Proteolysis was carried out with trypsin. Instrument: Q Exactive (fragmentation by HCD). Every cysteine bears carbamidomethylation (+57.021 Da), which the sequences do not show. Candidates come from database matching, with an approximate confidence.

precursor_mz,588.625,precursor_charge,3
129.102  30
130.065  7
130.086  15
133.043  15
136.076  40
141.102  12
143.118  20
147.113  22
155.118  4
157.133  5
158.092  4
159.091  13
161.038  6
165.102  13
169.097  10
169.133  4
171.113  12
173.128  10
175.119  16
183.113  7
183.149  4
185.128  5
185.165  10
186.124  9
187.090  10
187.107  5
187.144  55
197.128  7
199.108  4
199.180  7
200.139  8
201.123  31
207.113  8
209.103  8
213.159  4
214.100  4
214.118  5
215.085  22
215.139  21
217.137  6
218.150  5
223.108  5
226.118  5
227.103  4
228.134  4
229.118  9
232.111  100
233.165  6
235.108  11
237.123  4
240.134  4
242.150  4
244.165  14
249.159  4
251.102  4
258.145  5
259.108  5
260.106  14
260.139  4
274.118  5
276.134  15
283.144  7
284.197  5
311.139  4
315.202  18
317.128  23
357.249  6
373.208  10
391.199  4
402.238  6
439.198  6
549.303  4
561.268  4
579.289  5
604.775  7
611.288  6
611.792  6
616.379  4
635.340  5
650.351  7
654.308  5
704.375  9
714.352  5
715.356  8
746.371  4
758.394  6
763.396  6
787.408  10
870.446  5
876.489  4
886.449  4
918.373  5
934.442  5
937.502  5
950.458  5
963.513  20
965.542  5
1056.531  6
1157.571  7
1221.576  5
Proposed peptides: {"CVGIITWM[Oxidation]HTFSPAK": "99%"}
Modifications: oxidation on M8 | Monoisotopic mass: 1762.8535 Da
Explained peaks:
y(1)+: 147.113
y(2)+: 218.150
y(3)+: 315.202
y(4)+: 402.238
y(5)+: 549.303
y(6)+: 650.351
y(7)+: 787.408
y(8)+: 934.442
y(10)+: 1221.576
y(10)++: 611.288
b(2)+: 260.106
b(3)+: 317.128
y(1)-H2O+: 129.102
y(1)-NH3+: 130.086
y(2)-H2O+: 200.139
y(2)-NH3+: 201.123
y(8)-CH4SO+: 870.446
y(9)-CH4SO+: 1056.531
y(10)-CH4SO+: 1157.571
y(10)-CH4SO++: 579.289
a(1)+: 133.043
a(2)+: 232.111
internal-GII: 284.197
imm(W): 159.091
y(10)++ isotope: 611.792